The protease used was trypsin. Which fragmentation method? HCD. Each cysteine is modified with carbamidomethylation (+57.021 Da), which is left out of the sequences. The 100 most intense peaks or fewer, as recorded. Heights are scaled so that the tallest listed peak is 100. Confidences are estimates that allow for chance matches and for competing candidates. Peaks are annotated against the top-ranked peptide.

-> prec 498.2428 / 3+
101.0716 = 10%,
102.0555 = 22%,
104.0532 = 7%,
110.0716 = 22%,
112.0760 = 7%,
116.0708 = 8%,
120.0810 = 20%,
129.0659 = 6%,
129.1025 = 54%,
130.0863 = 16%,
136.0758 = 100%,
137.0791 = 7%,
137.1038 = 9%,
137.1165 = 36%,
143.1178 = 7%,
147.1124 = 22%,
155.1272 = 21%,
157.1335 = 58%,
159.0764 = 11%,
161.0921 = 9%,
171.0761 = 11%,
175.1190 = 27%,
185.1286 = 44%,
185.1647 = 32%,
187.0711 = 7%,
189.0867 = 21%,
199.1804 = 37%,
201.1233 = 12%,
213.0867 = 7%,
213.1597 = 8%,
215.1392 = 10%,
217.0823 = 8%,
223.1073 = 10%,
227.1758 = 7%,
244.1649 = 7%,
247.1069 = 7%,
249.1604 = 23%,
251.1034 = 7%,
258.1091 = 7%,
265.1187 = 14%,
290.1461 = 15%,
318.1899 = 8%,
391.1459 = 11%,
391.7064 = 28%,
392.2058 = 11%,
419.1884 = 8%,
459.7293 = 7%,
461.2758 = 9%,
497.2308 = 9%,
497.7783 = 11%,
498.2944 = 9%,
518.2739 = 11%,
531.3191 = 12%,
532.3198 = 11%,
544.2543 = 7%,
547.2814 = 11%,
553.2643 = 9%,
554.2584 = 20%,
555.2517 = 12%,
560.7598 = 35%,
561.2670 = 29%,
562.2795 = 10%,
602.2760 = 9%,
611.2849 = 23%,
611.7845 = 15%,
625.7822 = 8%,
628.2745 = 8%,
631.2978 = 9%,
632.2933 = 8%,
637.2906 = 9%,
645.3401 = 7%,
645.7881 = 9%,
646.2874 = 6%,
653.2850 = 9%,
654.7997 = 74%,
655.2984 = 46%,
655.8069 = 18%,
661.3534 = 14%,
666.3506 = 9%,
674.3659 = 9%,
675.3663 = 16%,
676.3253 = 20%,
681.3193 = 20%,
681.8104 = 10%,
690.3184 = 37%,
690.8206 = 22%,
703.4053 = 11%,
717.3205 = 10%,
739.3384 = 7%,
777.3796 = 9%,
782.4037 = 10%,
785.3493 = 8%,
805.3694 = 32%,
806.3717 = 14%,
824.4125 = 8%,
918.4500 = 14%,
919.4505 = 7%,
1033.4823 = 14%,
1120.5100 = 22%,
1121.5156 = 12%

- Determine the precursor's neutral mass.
  The expression (m/z − 1.00728) × 3 evaluates to 1491.707 Da.

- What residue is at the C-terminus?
  Arginine, symbol R.

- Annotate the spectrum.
  175.1190 y1, 290.1461 y2, 419.1884 y3, 547.2814 y4, 676.3253 y5, 805.3694 y6, 918.4500 y7, 459.7293 y7++, 1033.4823 y8, 1120.5100 y9, 560.7598 y9++, 611.2849 y10++, 654.7997 y11++, 690.3184 y12++, 185.1286 b2, 602.2760 y10-H2O++, 645.7881 y11-H2O++, 681.3193 y12-H2O++, 681.8104 y12-NH3++, 157.1335 a2, 244.1649 a3, 391.1459 STSD internal, 102.0555 imm. E, 611.7845 y10++ iso1, 646.2874 y11-H2O++ iso1, 655.2984 y11++ iso1, 690.8206 y12++ iso1, 806.3717 y6 iso1, 919.4505 y7 iso1, 1121.5156 y9 iso1

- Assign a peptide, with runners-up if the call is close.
  - LASTSDIEEKEN(+0.98)R, 0.99